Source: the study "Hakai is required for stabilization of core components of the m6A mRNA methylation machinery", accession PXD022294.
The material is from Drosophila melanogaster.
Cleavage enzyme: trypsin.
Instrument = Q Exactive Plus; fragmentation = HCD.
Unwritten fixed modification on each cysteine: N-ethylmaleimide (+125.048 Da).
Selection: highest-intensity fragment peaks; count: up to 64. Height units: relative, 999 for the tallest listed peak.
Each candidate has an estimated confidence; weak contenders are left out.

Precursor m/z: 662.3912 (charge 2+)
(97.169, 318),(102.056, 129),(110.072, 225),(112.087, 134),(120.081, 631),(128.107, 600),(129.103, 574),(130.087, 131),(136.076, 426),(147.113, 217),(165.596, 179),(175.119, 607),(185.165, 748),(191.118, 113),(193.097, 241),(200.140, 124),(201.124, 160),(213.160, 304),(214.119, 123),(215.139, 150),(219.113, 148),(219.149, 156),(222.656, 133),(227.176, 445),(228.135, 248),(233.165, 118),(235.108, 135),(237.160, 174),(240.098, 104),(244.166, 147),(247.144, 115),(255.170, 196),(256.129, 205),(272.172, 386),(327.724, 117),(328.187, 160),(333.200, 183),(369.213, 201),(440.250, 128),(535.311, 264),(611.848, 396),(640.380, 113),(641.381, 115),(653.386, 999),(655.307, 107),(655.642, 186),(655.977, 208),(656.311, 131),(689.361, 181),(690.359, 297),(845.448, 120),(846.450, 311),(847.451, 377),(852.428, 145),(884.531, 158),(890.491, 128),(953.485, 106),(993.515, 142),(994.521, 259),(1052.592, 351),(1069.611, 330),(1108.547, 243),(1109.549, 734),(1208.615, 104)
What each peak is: 102.06 is imm E, 112.09 is imm R-NH3, 128.11 is a1, 175.12 is y1, 227.18 is a2, 237.16 is b2-H2O, 255.17 is b2, 272.17 is y2, 327.72 is y5(2+), 369.21 is b3, 440.25 is b4, 535.31 is y9(2+), 653.39 is p-H2O(2+), 884.53 is y7, 1069.61 is y9
Best hit: [Acetyl]-LVNATELIRPR 0.85; else none of these 0.15
Modified residues: acetylation on the N-terminus | Monoisotopic mass: 1322.7670 Da | Precursor error: +0.6 ppm | Intensity explained: 30% | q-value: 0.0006 | Protein: Methionine--tRNA ligase, cytoplasmic (MetRS, A1ZBE9) | Position in protein: 416-426 | Protein's organism: Drosophila melanogaster | Residues the ladder does not order: L1-V2, T5-E6, L7-R9